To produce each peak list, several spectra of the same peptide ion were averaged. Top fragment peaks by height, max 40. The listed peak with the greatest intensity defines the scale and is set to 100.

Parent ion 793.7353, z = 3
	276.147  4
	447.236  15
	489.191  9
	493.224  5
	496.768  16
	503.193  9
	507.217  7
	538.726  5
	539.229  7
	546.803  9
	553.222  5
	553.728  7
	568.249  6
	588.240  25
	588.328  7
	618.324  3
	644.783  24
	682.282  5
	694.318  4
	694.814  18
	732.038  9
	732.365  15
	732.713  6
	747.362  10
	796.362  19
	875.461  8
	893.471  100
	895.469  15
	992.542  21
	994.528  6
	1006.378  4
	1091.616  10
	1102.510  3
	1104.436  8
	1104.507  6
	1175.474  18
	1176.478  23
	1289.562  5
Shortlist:
1. ADPFHNYC[Carbamidomethyl]VALVVPAHQALEK (99%)
Mods: carbamidomethylation on C8 | Molecular formula: C108H163N29O30S | Share of listed intensity explained: 64% | Cleavages seen: 10 of 20 | Order taken from the database: A1-H5, Y7-C8, P14-H16, Q17-L19, E20-K21
Assigned peaks: 276.147 -> y2; 447.236 -> y8^2+; 496.768 -> y9^2+; 503.193 -> b8^2+; 568.249 -> b5; 588.240 -> b10^2+; 588.328 -> y5; 618.324 -> int(PAHQAL); 644.783 -> b11^2+; 682.282 -> b6; 694.318 -> b12^2+; 875.461 -> y8-H2O; 893.471 -> y8; 992.542 -> y9; 1091.616 -> y10; 1104.436 -> b9; 1175.474 -> b10; 1176.478 -> b10 M+1

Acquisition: Sample origin: Zea mays. MS/MS fragmentation: CID.